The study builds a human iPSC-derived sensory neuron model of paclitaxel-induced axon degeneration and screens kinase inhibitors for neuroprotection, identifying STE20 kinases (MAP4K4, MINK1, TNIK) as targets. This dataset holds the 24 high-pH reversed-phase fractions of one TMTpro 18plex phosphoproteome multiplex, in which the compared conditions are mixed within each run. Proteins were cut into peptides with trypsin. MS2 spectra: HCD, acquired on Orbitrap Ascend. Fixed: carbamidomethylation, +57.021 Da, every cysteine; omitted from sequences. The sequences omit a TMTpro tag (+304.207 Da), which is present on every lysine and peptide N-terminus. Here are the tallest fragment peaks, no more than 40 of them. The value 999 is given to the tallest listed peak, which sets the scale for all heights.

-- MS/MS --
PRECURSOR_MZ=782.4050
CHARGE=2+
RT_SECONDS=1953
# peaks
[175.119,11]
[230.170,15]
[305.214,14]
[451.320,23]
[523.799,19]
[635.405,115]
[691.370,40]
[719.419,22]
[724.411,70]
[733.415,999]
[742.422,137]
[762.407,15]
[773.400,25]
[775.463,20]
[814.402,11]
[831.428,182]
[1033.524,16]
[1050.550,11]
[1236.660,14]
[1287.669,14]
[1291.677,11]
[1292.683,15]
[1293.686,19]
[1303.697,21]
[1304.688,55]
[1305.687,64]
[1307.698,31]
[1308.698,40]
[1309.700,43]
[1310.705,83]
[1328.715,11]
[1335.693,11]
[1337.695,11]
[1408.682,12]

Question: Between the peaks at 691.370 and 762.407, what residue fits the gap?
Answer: Between the peaks lies a gap of 71.037, matching alanine (A), for which the residue mass is 71.037.

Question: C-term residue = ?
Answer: Lysine, K.

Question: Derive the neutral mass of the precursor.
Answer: The m/z less the proton mass (1.00728), all multiplied by 2, is 1562.795 Da.

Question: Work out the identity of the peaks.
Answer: y1+ (451.320), y3+ (635.405), b3+ (691.370), b4+ (762.407), y5-H3PO4+ (775.463), y7-H3PO4++ (523.799), b5-H3PO4+ (831.428), precursor-H3PO4++ (733.415), precursor-H2O++ (773.400), whole tag (305.214)

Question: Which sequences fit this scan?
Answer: DRDAS(+79.97)PSK 99%

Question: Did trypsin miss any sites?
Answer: Uncut after R2; total 1.

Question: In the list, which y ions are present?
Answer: y1 and y3.